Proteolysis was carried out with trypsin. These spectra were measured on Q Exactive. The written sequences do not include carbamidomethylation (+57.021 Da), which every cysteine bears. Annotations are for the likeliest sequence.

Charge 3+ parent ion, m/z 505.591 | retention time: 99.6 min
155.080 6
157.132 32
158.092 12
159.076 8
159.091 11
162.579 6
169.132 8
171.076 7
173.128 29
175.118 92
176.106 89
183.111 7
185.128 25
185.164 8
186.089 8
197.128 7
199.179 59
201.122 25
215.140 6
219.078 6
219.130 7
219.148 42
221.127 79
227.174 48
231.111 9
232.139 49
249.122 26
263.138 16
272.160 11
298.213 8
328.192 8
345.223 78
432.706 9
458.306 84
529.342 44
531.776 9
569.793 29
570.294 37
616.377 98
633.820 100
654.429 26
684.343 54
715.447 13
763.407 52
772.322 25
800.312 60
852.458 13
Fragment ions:
* 157.132 = internal AL-28
* 158.092 = y1-17
* 159.076 = internal SA
* 175.118 = y1
* 185.128 = internal AL
* 199.179 = internal LL-28
* 221.127 = a2
* 227.174 = internal LL
* 231.111 = b2-18
* 232.139 = y2
* 249.122 = b2
* 272.160 = internal SAL
* 298.213 = internal ALL
* 328.192 = y3-17
* 345.223 = y3
* 458.306 = y4
* 529.342 = y5
* 569.793 = y11^2
* 570.294 = y11^2 isotope
* 616.377 = y6
* 633.820 = y12^2
* 684.343 = y13^2
* 715.447 = y7
* 772.322 = a7
* 800.312 = b7
Candidates, best first:
1. FTQANSEVSALLGR, carrying a sodium ion in place of a proton (+21.982 Da) at an undetermined site (very likely, 90%)
Observed mass: 1513.751 Da